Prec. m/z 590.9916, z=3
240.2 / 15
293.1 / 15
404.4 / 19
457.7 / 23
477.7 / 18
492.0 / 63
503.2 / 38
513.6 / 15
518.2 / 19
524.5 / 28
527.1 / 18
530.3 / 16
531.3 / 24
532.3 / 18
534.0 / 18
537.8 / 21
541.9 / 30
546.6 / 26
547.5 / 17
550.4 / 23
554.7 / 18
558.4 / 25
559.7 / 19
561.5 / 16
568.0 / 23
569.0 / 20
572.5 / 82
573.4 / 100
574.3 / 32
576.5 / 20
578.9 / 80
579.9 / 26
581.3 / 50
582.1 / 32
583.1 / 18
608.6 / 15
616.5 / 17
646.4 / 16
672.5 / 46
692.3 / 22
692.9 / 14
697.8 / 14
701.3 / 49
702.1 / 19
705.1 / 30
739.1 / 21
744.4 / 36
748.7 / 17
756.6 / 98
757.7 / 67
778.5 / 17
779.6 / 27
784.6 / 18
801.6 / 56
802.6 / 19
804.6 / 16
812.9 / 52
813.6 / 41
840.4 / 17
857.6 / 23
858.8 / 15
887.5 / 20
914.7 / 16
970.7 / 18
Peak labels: 240.2 (b3-H2O); 550.4 (b11++); 558.4 (y5); 672.5 (y6); 701.3 (y13++); 744.4 (b8); 756.6 (b15++); 801.6 (y7); 802.6 (y7 isotope); 812.9 (b16++); 857.6 (b9); 858.8 (b9 isotope); 914.7 (y8)
Best match: ASVLGNSDIIENGQLIK
Conf.: confident
Modified residues: none | Molecular formula: C76H131N21O27 | Calculated mass: 1769.9523 Da | Precursor mass error: +0.4 ppm | Bond coverage: 8 of 16

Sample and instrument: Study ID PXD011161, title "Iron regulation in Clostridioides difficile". Species of origin: Clostridioides difficile 050-P50-2011. Sample details: material: cells (cytoplasmic proteome); genotype: wild type; treatment: high iron; dose: 15 µM iron; time: exponential growth phase; medium: Clostridium difficile minimal medium (CDMM). The protease used was trypsin. Spectra from LTQ Orbitrap Elite, fragmentation method CID. Fragment tolerance: 0.5 m/z.